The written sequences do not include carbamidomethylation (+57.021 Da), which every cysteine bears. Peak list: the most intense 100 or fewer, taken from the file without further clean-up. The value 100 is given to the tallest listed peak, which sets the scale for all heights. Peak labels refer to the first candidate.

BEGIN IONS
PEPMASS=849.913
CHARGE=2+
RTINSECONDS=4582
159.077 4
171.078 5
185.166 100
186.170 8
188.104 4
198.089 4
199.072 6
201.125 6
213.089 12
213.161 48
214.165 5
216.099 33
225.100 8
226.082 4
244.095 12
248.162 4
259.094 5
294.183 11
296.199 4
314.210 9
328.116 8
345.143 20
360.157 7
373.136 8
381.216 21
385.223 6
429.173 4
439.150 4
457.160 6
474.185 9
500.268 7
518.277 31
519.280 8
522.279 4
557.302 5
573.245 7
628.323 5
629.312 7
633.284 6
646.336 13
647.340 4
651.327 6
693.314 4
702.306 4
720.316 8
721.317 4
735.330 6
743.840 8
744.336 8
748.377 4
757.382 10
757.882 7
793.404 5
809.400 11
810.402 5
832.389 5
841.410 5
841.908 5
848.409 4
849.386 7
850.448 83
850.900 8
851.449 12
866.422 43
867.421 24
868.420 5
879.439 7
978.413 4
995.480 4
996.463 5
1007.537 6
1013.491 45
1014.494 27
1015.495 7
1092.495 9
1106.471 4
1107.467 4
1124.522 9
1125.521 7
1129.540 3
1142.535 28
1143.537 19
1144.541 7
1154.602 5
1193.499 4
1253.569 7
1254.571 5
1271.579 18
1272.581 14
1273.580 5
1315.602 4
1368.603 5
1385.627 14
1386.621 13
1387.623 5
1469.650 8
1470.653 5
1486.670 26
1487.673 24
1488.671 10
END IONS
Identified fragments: 185.166 -> a2, 213.161 -> b2, 1013.491 -> y8, 866.422 -> y7, 216.099 -> TN internal, 518.277 -> y4, 1142.535 -> y9, 1014.494 -> y8 isotope, 1486.670 -> y12, 1487.673 -> y12 isotope, 867.421 -> y7 isotope, 381.216 -> y3, 345.143 -> TNE internal, 1143.537 -> y9 isotope, 1271.579 -> y10, 1272.581 -> y10 isotope, 1385.627 -> y11, 1386.621 -> y11 isotope, 646.336 -> y5, 244.095 -> NE internal, 294.183 -> y2, 809.400 -> y6, 1488.671 -> y12 2nd isotope, 474.185 -> TNEE internal, 314.210 -> b3, 1124.522 -> y9-H2O, 1469.650 -> y12-NH3, 186.170 -> a2 isotope, 744.336 -> y12^2 isotope, 373.136 -> NEE internal, 519.280 -> y4 isotope, 225.100 -> HS internal, 743.840 -> y12^2, 629.312 -> y5-NH3, 1125.521 -> y9-H2O isotope, 1253.569 -> y10-H2O, 1015.495 -> y8 2nd isotope, 500.268 -> y4-H2O, 1144.541 -> y9 2nd isotope, 201.125 -> VT internal, 735.330 -> y12-NH3^2, 1470.653 -> y12-NH3 isotope, 810.402 -> y6 isotope, 996.463 -> y8-NH3, 868.420 -> y7 2nd isotope, 1273.580 -> y10 2nd isotope, 214.165 -> b2 isotope, 259.094 -> EE internal, 1254.571 -> y10-H2O isotope, 628.323 -> y5-H2O, 557.302 -> b5, 841.908 -> precursor-NH3^2 isotope, 841.410 -> precursor-NH3^2, 1387.623 -> y11 2nd isotope, 1368.603 -> y11-NH3, 995.480 -> y8-H2O, 296.199 -> b3-H2O, 188.104 -> TN-CO internal, 647.340 -> y5 isotope, 198.089 -> TN-H2O internal, 693.314 -> y11^2, 226.082 -> NE-H2O internal
Top hit: LVTNEEFGYQHSFK
Confidence: 99%
Monoisotopic mass: 1697.8049 Da | Share of listed intensity explained: 74% | Bond coverage: 11 of 13 | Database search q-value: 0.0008 | Neutral mass: 1697.811 Da | Peptide ends: one end was not made by the enzyme

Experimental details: Species of origin: Bombyx mori. Experimental condition: material: whole animal; time: egg, freshly laid (white); stage: egg. Proteolysis: trypsin. The peptide ions were fragmented by HCD; the mass spectrometer was Orbitrap Exploris 480.